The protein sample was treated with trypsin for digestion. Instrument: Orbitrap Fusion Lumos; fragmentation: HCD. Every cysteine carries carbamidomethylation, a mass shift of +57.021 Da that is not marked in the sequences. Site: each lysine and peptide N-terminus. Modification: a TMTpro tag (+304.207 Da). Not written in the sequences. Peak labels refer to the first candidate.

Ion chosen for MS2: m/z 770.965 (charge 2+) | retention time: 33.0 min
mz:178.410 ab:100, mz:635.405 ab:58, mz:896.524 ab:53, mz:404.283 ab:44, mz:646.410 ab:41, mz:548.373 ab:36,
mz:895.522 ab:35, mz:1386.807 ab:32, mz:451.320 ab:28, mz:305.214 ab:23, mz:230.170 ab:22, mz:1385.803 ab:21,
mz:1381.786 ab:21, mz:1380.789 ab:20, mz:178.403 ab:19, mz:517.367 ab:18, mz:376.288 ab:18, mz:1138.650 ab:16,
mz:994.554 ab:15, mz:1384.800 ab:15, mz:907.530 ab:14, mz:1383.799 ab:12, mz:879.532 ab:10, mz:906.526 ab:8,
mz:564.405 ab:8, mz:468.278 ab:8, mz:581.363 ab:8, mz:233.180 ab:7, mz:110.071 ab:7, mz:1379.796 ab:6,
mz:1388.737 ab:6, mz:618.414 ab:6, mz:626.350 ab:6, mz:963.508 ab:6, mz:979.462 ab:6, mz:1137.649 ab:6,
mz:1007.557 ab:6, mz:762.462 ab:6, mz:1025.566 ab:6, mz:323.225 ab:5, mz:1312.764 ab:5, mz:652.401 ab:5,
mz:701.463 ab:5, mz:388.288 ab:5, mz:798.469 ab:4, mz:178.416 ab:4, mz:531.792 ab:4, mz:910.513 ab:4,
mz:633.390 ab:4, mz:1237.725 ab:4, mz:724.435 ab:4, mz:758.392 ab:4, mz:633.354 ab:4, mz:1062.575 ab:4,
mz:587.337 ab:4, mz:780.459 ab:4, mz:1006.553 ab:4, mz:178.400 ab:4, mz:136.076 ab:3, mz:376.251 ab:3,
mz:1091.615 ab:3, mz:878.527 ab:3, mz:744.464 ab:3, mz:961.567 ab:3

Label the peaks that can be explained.
451.320 y1 +K | 635.405 y3 +PS | 798.469 y4 +Y | 895.522 y5 +P | 1137.649 y7 +LE | 404.283 b1 +V | 517.367 b2 +L | 646.410 b3 +E | 906.526 b5 +PY | 780.459 y4-H2O | 1006.553 y6-H2O | 376.288 a1 | 618.414 a3 | 878.527 a5 | 136.076 imm Y | 305.214 cleaved tag

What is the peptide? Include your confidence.
VLEPYPSK - very high

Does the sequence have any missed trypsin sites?
No site was missed.

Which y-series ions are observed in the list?
y1, y3, y4, y5 and y7.